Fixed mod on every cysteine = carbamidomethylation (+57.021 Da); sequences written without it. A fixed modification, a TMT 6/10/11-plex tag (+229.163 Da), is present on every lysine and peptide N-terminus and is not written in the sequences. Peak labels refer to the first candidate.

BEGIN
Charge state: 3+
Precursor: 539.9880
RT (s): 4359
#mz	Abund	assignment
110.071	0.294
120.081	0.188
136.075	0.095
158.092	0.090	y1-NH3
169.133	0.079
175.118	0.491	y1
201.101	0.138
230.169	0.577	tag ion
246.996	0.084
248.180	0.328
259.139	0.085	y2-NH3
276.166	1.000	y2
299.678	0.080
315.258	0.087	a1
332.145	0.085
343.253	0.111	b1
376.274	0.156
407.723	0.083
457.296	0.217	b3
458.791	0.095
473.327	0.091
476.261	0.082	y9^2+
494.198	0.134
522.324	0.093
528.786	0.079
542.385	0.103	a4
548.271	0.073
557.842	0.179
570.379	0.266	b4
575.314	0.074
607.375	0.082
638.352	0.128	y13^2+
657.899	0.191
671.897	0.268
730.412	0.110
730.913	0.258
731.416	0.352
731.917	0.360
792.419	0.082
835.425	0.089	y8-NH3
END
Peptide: LGGIPVGVVAVETR, carrying a sodium ion in place of a proton (+21.982 Da) at an undetermined site
Confidence in the match: tentative

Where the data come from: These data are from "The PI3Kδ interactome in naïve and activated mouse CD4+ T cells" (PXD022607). Source species: Mus musculus. Conditions of this sample: material: CD4+ T cell blasts; extract: streptavidin affinity purification; mixed: p110δ-AviTag vs control pull-down, unstimulated vs TCR-stimulated. The digestion used trypsin. Spectra were recorded on Q Exactive Plus using HCD fragmentation.